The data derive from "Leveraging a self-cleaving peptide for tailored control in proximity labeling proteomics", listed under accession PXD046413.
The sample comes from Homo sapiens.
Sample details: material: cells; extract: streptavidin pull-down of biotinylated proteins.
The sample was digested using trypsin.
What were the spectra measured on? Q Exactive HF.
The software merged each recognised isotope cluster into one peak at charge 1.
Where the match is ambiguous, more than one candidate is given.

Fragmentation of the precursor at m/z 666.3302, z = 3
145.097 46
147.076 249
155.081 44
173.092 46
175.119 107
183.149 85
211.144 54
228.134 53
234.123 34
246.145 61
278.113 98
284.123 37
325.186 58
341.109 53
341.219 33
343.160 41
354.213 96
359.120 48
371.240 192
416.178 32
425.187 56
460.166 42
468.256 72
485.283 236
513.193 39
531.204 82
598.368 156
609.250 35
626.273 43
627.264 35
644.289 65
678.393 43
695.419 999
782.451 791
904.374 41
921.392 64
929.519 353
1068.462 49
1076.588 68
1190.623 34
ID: ATENDIYNFFSPLNPVR
Probability: 0.99
Molecular formula: C91H133N23O28
Monoisotopic mass: 1995.9690 Da
Matched intensity: 90%
Precursor neutral mass: 1995.969 Da
Fragment matches:
ion	m/z
y6	695.419
y7	782.451
y8	929.519
y4	485.283
y3	371.240
y5	598.368
y1	175.119
internal-YN	278.113
y3-NH3	354.213
internal-PL-CO	183.149
b5	531.204
y4-NH3	468.256
y9	1076.588
b6	644.289
b8	921.392
internal-PLN	325.186
internal-PL	211.144
internal-LN	228.134
internal-END-H2O	341.109
b9	1068.462
internal-END	359.120
a2	145.097
b2	173.092
b2-H2O	155.081
y6-NH3	678.393
b6-H2O	626.273
internal-TEND	460.166
b8-NH3	904.374
internal-NDI	343.160
b5-H2O	513.193
b3-H2O	284.123
b6-NH3	627.264
y10	1190.623
b4	416.178